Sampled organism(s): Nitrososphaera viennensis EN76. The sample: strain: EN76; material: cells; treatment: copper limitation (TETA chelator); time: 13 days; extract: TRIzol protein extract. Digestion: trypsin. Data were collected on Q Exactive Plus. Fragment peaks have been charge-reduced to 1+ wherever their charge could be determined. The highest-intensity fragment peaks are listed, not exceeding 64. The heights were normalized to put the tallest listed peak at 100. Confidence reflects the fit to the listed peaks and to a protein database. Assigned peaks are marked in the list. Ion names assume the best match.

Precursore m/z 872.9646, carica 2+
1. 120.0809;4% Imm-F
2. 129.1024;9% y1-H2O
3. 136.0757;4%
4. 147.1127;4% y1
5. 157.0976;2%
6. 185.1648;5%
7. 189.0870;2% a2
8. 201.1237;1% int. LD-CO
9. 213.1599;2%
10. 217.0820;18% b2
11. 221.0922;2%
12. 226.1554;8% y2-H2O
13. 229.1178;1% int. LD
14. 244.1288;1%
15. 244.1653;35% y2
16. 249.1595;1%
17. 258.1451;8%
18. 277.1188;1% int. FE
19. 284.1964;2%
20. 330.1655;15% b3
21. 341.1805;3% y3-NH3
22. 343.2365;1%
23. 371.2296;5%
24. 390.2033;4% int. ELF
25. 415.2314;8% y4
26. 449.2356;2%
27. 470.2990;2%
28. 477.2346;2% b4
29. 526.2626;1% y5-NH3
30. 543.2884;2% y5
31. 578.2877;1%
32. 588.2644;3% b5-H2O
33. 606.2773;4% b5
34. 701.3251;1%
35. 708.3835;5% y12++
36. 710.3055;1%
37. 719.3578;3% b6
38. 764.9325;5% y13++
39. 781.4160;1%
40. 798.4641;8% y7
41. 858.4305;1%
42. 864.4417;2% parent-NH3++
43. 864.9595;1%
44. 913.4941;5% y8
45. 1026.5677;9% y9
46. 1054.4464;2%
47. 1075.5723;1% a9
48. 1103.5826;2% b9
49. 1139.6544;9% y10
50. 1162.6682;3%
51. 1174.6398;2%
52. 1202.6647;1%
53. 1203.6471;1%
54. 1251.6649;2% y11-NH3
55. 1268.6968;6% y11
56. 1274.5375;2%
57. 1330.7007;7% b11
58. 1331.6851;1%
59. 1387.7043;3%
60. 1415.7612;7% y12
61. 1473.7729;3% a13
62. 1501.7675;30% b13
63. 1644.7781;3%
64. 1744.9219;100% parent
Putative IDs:
  SELFEILDRVQGNPK (99%)
Elemental formula: C77H125N21O25
Calculated monoisotopic mass: 1743.9155 Da
Bond coverage: 12 of 14
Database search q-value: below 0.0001
Protein match: Putative beta-lactamase domain protein (NVIE_022450, A0A060HSR7)
Protein's organism: Nitrososphaera viennensis
Neutral mass: 1743.915 Da